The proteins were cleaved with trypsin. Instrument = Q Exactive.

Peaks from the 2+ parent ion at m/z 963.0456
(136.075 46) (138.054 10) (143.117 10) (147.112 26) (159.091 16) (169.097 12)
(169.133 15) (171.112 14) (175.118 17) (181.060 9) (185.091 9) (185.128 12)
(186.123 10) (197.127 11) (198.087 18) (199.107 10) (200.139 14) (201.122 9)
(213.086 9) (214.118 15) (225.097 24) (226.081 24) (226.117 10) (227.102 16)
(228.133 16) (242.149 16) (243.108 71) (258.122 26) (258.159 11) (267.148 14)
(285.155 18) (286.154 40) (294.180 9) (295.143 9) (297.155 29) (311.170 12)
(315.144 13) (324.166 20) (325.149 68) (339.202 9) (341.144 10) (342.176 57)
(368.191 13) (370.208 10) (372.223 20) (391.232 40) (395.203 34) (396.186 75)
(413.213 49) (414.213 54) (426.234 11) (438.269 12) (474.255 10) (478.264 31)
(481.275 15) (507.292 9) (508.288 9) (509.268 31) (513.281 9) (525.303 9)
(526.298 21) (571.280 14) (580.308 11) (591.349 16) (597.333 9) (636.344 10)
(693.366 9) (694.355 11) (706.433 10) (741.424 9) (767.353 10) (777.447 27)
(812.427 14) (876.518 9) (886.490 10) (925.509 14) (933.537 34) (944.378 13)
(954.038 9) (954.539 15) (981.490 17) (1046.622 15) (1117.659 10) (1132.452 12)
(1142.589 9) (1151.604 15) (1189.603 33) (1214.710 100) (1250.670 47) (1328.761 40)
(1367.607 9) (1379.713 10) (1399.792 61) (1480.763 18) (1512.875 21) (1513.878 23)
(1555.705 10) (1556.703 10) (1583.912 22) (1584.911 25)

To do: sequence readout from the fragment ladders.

The precursor at m/z 963.0456 with charge 2+ has a neutral mass of 1924.077 Da.

In the y series, reading runs from the C-terminus and begins at water plus a proton (19.018):
y1 147.112: +128.094 = K
y2 294.180: +147.068 = F
y3 391.232: +97.052 = P
y4 478.264: +87.032 = S
y5 591.349: +113.085 = L/I
y(n) 777.447: +186.098 = a gap (could be W, or S + V, in either order)
y(n) 876.518: +99.071 = V
y(n) 933.537: +57.019 = G
y(n) 1046.622: +113.085 = L/I
y(n) 1117.659: +71.037 = A
y(n) 1214.710: +97.051 = P
y(n) 1328.761: +114.051 = N
y(n) 1399.792: +71.031 = A
y(n) 1512.875: +113.083 = L/I
y(n) 1583.912: +71.037 = A
Final y -> MH+: 341.17 = a gap, left open

b series, N-terminal residue first, counted from a proton (1.007):
b2 243.108: +242.101 = a gap (could be N + Q, in either order)
b3 342.176: +99.068 = V
b4 413.213: +71.037 = A
b5 526.298: +113.085 = L/I
b6 597.333: +71.035 = A

Sequence with mass gaps: <gap 242.101>VALANPALGV<gap 186.098>LSPFK. Mass does not tell L from I, so L stands for either.

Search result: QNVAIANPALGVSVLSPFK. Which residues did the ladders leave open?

QN accounts for the 242.101 gap (calc. 242.102).
SV accounts for the 186.098 gap (calc. 186.100).
Peptide mass: 1924.078 Da (calculated).

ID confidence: 0.99
Interpreted peaks: 147.112: y1 | 294.180: y2 | 391.232: y3 | 478.264: y4 | 591.349: y5 | 777.447: y7 | 876.518: y8 | 933.537: y9 | 1046.622: y10 | 1117.659: y11 | 1214.710: y12 | 1328.761: y13 | 1399.792: y14 | 1512.875: y15 | 1583.912: y16 | 243.108: b2 | 342.176: b3 | 413.213: b4 | 526.298: b5 | 597.333: b6 | 225.097: b2-H2O | 226.081: b2-NH3 | 324.166: b3-H2O | 325.149: b3-NH3 | 395.203: b4-H2O | 396.186: b4-NH3 | 508.288: b5-H2O | 509.268: b5-NH3 | 580.308: b6-NH3 | 693.366: b7-H2O | 694.355: b7-NH3 | 954.038: p-H2O++ | 143.117: int(VA-CO) | 169.097: int(PA) | 171.112: int(VA) | 185.091: int(SP) | 185.128: int(AI) | 186.123: int(NV-CO) | 201.122: int(LS) | 214.118: int(NV) | 242.149: int(ALG) | 285.155: int(NVA) | 339.202: int(PALG) | 370.208: int(AIAN) | 438.269: int(PALGV) | 525.303: int(PALGVS) | 954.539: p-H2O++ isotope | 1513.878: y15 isotope | 1584.911: y16 isotope